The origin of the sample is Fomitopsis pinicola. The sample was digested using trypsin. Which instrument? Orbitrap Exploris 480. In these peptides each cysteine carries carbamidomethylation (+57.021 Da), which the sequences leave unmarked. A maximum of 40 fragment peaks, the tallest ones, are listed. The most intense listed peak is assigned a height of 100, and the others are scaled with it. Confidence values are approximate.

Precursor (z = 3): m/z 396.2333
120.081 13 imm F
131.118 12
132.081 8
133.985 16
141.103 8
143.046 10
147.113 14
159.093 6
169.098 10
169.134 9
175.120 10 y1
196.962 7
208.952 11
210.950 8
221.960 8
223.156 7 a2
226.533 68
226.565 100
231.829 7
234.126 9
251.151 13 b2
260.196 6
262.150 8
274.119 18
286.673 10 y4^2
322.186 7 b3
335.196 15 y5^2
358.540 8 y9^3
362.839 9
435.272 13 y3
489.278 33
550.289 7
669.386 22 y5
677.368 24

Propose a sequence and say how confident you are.
* LHAPVPHLFR, 99%